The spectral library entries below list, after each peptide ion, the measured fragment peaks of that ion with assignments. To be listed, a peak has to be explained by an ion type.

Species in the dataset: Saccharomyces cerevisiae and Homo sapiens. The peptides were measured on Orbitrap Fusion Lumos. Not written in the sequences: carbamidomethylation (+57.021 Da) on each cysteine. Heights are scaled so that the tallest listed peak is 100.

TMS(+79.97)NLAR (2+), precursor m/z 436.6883
1. 104.053  16 [imm. M]
2. 175.119  11 [y1]
3. 205.100  44 [a2]
4. 233.096  6 [b2]
5. 246.156  11 [y2]
6. 337.177  21 [y6-H3PO4++]
7. 359.240  6 [y3]
8. 387.699  8 [parent-H3PO4++]
9. 473.283  17 [y4]
10. 542.305  100 [y5-H3PO4]
11. 640.282  16 [y5]
12. 673.344  34 [y6-H3PO4]
Posterior probability: 99%

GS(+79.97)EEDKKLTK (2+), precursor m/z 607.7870
1. 129.102  6 [y1-H2O]
2. 130.086  1 [y1-NH3]
3. 147.113  3 [y1]
4. 248.160  4 [y2]
5. 256.092  2 [b3-H3PO4]
6. 361.242  2 [y3]
7. 385.135  2 [b4-H3PO4]
8. 431.256  1 [y7++]
9. 489.340  1 [y4]
10. 500.161  2 [b5-H3PO4]
11. 558.798  100 [parent-H3PO4++]
12. 617.433  2 [y5]
13. 732.462  2 [y6]
14. 861.509  2 [y7]
15. 869.434  3 [b8-H3PO4]
16. 970.482  3 [b9-H3PO4]
Posterior probability: 99%